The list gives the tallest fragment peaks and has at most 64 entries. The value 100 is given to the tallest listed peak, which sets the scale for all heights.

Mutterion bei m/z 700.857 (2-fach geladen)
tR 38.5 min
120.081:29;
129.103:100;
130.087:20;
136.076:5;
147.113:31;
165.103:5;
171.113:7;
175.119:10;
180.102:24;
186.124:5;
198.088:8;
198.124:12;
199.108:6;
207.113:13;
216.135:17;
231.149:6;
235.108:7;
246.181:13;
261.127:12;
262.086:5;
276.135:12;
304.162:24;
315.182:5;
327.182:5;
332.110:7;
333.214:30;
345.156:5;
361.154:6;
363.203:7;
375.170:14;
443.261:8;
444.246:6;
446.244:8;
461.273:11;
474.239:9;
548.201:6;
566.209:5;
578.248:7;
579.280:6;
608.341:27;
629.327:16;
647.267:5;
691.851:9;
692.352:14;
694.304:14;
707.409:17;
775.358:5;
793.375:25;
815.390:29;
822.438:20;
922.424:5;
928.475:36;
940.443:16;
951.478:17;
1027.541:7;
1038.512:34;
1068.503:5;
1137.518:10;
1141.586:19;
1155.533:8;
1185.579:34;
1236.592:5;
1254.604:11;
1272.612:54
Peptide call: KSFSEDVFQSVK - 99%
Mods: none; Elemental formula: C63H97N15O21; Monoisotopic mass: 1399.6983 Da; Share of listed intensity explained: 69%; Cleavages seen: 11 of 11; Species: Homo sapiens; Stretches of unproven order: none
Fragment assignments:
120.081:29 Imm-F;
129.103:100 y1-H2O;
130.087:20 y1-NH3;
136.076:5 ?;
147.113:31 y1;
165.103:5 ?;
171.113:7 ?;
175.119:10 ?;
180.102:24 ?;
186.124:5 ?;
198.088:8 ?;
198.124:12 b2-H2O;
199.108:6 b2-NH3;
207.113:13 int. SF-CO;
216.135:17 b2;
231.149:6 ?;
235.108:7 int. SF;
246.181:13 y2;
261.127:12 ?;
262.086:5 ?;
276.135:12 int. FQ;
304.162:24 ?;
315.182:5 ?;
327.182:5 ?;
332.110:7 int. SED;
333.214:30 y3;
345.156:5 ?;
361.154:6 ?;
363.203:7 b3;
375.170:14 ?;
443.261:8 y4-H2O;
444.246:6 y4-NH3;
446.244:8 ?;
461.273:11 y4;
474.239:9 ?;
548.201:6 ?;
566.209:5 ?;
578.248:7 ?;
579.280:6 b5;
608.341:27 y5;
629.327:16 ?;
647.267:5 ?;
691.851:9 precursor-H2O++;
692.352:14 precursor-H2O++ iso1;
694.304:14 b6;
707.409:17 y6;
775.358:5 b7-H2O;
793.375:25 b7;
815.390:29 ?;
822.438:20 y7;
922.424:5 b8-H2O;
928.475:36 ?;
940.443:16 b8;
951.478:17 y8;
1027.541:7 ?;
1038.512:34 y9;
1068.503:5 b9;
1137.518:10 b10-H2O;
1141.586:19 ?;
1155.533:8 b10;
1185.579:34 y10;
1236.592:5 b11-H2O;
1254.604:11 b11;
1272.612:54 y11
Probable co-eluting peptide: IM[Oxidation]NVIGEPIDER (2+), giving 175.119 is y1, 261.127 is b2, 304.162 is y2, 375.170 is b3, 474.239 is b4, 629.327 is y5, 815.390 is y7, 928.475 is y8, 1027.541 is y9, 1141.586 is y10

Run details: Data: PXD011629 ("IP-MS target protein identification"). Recorded for this sample: material: SDS-PAGE gel band of immunoprecipitate; treatment: immunoprecipitation with monoclonal antibody; extract: antibody pull-down, in-gel digest. Protease for the digest: trypsin. Fragmentation type: HCD.